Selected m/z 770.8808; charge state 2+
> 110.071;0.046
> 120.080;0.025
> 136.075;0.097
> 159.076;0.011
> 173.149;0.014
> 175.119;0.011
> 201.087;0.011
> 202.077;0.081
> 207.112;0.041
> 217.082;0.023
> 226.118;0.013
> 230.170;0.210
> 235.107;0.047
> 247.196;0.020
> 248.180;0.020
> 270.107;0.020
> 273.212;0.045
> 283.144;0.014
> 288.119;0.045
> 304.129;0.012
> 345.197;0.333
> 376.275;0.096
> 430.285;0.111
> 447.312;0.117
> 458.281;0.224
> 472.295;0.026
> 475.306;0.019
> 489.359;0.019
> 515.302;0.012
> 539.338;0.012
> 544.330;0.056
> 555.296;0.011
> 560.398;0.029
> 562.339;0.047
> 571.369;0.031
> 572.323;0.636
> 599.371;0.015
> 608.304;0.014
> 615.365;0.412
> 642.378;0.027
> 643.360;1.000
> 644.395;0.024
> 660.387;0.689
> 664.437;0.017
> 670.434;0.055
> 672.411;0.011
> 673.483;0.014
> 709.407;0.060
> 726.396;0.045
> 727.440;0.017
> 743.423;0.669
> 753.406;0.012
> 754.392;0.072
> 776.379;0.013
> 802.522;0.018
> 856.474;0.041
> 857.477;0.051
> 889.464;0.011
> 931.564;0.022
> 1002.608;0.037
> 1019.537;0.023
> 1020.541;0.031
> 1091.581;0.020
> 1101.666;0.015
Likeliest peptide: YASEAYFFDAK[TMT6plex] (0.90)
Modifications: a TMT 6/10/11-plex tag on K11; Chemical formula: C71[13C]4H102N13[15N]O21; Calculated mass: 1539.7449 Da; Precursor error: +1.4 ppm; Explained intensity: 16%; Cleavages seen: 7 of 10; Protein match: S9 family peptidase (EU348_11230, A0A411DMX8); Residues: 344-354
Identified fragments:
whole tag: 230.170
y(2): 447.312
y(2)-NH3: 430.285
imm. Y: 136.075
y(1): 376.275
y(4): 709.407
y(3)-H2O: 544.330
b(2): 235.107
y(3): 562.339
y(5): 856.474
a(2): 207.112
imm. F: 120.080
y(6): 1019.537
b(3)-H2O: 304.129

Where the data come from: Sampled organism(s): Chryseobacterium sp. P567. Recorded for this sample: strain: WX1; material: cells; time: 24 h; medium: doxycycline degradation medium. Digestion: trypsin. Instrument used: Orbitrap Exploris 480. Fragmentation used: HCD.